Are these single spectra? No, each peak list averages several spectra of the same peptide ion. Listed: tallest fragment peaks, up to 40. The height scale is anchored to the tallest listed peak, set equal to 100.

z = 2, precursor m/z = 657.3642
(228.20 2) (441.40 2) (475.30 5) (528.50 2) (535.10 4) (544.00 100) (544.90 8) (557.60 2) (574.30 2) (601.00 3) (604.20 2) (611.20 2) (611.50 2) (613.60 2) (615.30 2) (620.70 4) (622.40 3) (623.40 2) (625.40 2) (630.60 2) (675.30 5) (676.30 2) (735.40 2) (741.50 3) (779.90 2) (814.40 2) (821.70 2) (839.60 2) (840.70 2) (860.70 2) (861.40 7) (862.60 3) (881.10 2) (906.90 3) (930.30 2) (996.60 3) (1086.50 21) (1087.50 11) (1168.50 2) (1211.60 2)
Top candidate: INPQWTVSQLK, probability 99%
PTMs: none
Chemical formula: C60H96N16O17
Protein match: Cell polarity protein alp11 (alp11, Q10235)
Order not fixed by the main ion series: P3-Q4, S8-K11
Fragment assignments: b2 at 228.20, y4 at 475.30, y9 2+ at 544.00, y5 at 574.30, y10 2+ at 601.00, b5-NH3 at 622.40, y6 at 675.30, y6 isotope at 676.30, b7 at 839.60, y7 at 861.40, y7 isotope at 862.60, y9 at 1086.50, y9 isotope at 1087.50

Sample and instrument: Sample: Schizosaccharomyces pombe. Fragmentation by CID. MS2 resolution: low (0.5 m/z tolerance).